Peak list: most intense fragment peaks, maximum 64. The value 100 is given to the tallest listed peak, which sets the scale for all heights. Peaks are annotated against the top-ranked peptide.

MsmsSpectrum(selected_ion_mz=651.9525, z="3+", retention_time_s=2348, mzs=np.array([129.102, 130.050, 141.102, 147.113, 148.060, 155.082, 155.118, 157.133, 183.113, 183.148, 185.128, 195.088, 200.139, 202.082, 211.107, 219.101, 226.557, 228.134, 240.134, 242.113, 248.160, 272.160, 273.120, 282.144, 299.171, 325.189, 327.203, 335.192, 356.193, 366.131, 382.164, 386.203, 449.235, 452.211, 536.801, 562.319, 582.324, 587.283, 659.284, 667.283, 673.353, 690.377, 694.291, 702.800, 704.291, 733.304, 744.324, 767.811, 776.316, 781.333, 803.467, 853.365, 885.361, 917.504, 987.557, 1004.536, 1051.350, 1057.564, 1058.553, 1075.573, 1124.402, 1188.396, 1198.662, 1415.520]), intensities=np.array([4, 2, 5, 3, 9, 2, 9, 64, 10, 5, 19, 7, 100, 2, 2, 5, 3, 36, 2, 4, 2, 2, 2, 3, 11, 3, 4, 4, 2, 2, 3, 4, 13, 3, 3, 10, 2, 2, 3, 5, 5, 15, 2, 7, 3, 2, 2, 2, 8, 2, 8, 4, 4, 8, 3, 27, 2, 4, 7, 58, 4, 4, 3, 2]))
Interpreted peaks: 130.050: y1-H2O+, 148.060: y1+, 157.133: a2+, 185.128: b2+, 219.101: y2+, 242.113: internal-SGP, 272.160: b3+, 325.189: internal-PIN, 366.131: y3+, 853.365: y16-CH4SO++, 885.361: y16++, 1051.350: y9+, 1124.402: y10-CH4SO+, 1188.396: y10+, 1415.520: y12+
Call: ALSGPINIHC[Carbamidomethyl]DHSDAM[Oxidation]AE (probable)
PTMs: carbamidomethylation on C10 and oxidation on M16 | Theoretical neutral mass: 1952.8357 Da | Error: +0.0 ppm | Explained intensity: 23% | Cleavages seen: 8 of 17 | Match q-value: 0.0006 | Source protein: Pyruvate synthase subunit PorA (Ferpe_1201, H9UCP6) | Organism: Fervidobacterium pennivorans | Neutral mass: 1952.836 Da | Termini: one end was not made by the enzyme | Order not fixed by the main ion series: A1-L2, G4-I6, N7-I8, C10-A15

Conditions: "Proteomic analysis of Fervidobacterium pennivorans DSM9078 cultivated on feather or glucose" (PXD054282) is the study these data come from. The sample material stems from Fervidobacterium pennivorans DSM 9078. Conditions of this sample: strain: DSM 9078; genome: CP003260. Cleavage enzyme: trypsin. The experiment used Orbitrap Exploris 480 as its mass spectrometer.